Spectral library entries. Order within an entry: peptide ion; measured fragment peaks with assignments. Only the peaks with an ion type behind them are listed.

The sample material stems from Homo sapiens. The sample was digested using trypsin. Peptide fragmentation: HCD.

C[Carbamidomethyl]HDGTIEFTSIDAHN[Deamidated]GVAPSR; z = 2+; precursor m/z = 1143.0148
BEGIN PEAKS
  175.1188(4) <y1>
  298.0958(30) <b2>
  359.2033(25) <y3>
  411.1627(3) <HDGT internal>
  413.1217(16) <b3>
  430.2390(18) <y4>
  470.1413(4) <b4>
  553.1807(13) <b5-18>
  571.1927(12) <b5>
  586.3292(100) <y6>
  666.2657(4) <b6-18>
  684.2722(5) <b6>
  701.3548(49) <y7>
  813.3217(19) <b7>
  838.4118(18) <y8>
  909.4403(25) <y9>
  960.3874(5) <b8>
  1024.4858(19) <y10>
  1134.0259(24) <parent-18^2>
  1134.5007(53) <parent-17^2>
  1224.6000(13) <y12>
  1325.6390(15) <y13>
  1472.6974(21) <y14>
  1584.6693(6) <b14>
  1585.6759(7) <b14+i>
  1601.7450(26) <y15>
  1699.6897(22) <b15>
  1987.9424(6) <y19>
END PEAKS
Est. probability: 99%

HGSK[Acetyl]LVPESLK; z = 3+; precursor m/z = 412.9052
BEGIN PEAKS
  110.0723(30) <H immonium>
  126.0923(39) <K(ac)-17 immonium>
  129.1031(47) <y1-18>
  130.0873(18) <y1-17>
  143.1185(3) <K(ac) immonium>
  147.1136(27) <y1>
  173.1293(8) <SL-28 internal>
  183.1145(2) <SL-18 internal>
  195.0889(28) <b2>
  197.1294(4) <VP internal>
  199.1089(21) <PE-28 internal>
  201.1246(10) <SL internal>
  217.0829(2) <ES internal>
  226.6174(8) <b4^2>
  227.1039(27) <PE internal>
  240.1363(2) <SK[Acetyl]-18 internal>
  258.1471(7) <SK[Acetyl] internal>
  260.1986(7) <y2>
  264.1101(3) <b3-18>
  282.1204(4) <b3>
  287.1663(3) <y5^2>
  296.1265(19) <PES-18 internal>
  297.1585(8) <GSK[Acetyl]-18 internal>
  314.1371(38) <PES internal>
  315.1709(6) <GSK[Acetyl] internal>
  329.2197(3) <y3-18>
  347.2309(36) <y3>
  381.2180(4) <b7^2>
  424.2308(3) <a4>
  427.2210(11) <PESL internal>
  434.2167(19) <b4-18>
  452.2282(100) <b4>
  458.2613(7) <y4-18>
  476.2758(4) <y4>
  537.3157(36) <a5>
  547.3007(9) <b5-18>
  555.3177(10) <y5-18>
  565.3129(97) <b5>
  573.3281(96) <y5>
  672.4020(7) <y6>
END PEAKS
Est. probability: 99%

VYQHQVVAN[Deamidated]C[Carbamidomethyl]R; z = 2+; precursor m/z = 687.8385
BEGIN PEAKS
  101.0720(40) <Q immonium>
  110.0723(61) <H immonium>
  112.0874(2) <R-17 immonium>
  136.0765(45) <Y immonium>
  158.0934(4) <y1-17>
  175.1200(20) <y1>
  200.1403(2) <QV-28 internal>
  228.1352(3) <QV internal>
  235.1454(60) <a2>
  238.1317(5) <QH-28 internal>
  263.1405(30) <b2>
  266.1262(37) <QH internal>
  292.1306(16) <YQ internal>
  365.1951(7) <HQV internal>
  373.1898(2) <b3-18>
  391.1993(18) <b3>
  394.1888(6) <QHQ internal>
  429.1869(6) <YQH internal>
  433.1519(6) <y3-17>
  450.1795(15) <y3>
  464.2672(4) <HQVV internal>
  484.2224(3) <y8-17^2>
  492.7405(86) <y8^2>
  500.2646(22) <a4>
  504.1900(4) <y4-17>
  510.2512(2) <b4-18>
  521.2165(53) <y4>
  528.2592(20) <b4>
  548.2617(63) <y9-17^2>
  556.7703(9) <y9^2>
  603.2636(3) <y5-17>
  620.2852(74) <y5>
  628.3254(2) <a5>
  629.7887(4) <y10-17^2>
  630.2883(4) <y10-17^2+i>
  638.3022(27) <y10^2>
  656.3183(32) <b5>
  678.8312(2) <parent-18^2>
  679.3249(18) <parent-17^2>
  679.8264(18) <parent-17^2+i>
  702.3301(2) <y6-17>
  719.3542(97) <y6>
  727.3915(3) <a6>
  755.3876(17) <b6>
  830.3887(22) <y7-17>
  847.4135(100) <y7>
  854.4556(7) <b7>
  925.4933(3) <b8>
  967.4510(3) <y8-17>
  984.4733(76) <y8>
  1095.5046(7) <y9-17>
  1112.5312(18) <y9>
END PEAKS
Est. probability: 98%

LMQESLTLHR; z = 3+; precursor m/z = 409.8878
BEGIN PEAKS
  110.0713(13) <H immonium>
  158.0921(3) <y1-17>
  175.1184(62) <y1>
  187.1436(9) <LT-28 internal>
  197.1265(4) <LT-18 internal>
  213.1337(4) <y3^2>
  215.1377(2) <LT internal>
  217.1362(66) <a2>
  230.1125(10) <QE-28 internal>
  240.0969(17) <QE-18 internal>
  245.1309(10) <b2>
  251.1497(7) <LH internal>
  254.6528(2) <y4-18^2>
  258.1078(15) <QE internal>
  260.1057(17) <MQ internal>
  263.6573(8) <y4^2>
  284.1594(5) <SLT-18 internal>
  294.1657(6) <y2-18>
  295.1498(6) <y2-17>
  302.1696(2) <SLT internal>
  312.1772(56) <y2>
  320.1990(5) <y5^2>
  327.1284(10) <QES-18 internal>
  345.1389(6) <QES internal>
  352.1961(2) <TLH internal>
  354.7097(6) <y6-18^2>
  363.7154(8) <y6^2>
  389.1491(5) <MQE internal>
  419.2312(12) <y7-18^2>
  425.2603(56) <y3>
  483.2599(56) <y8-18^2>
  483.7574(66) <y8-18^2+i>
  508.2939(6) <y4-18>
  526.3083(100) <y4>
  557.7869(2) <y9^2>
  639.3915(20) <y5>
  708.4120(8) <y6-18>
  709.4001(3) <y6-17>
  726.4228(70) <y6>
  837.4494(5) <y7-18>
  855.4637(31) <y7>
  966.5048(3) <y8-17>
  983.5188(2) <y8>
END PEAKS
Est. probability: 99%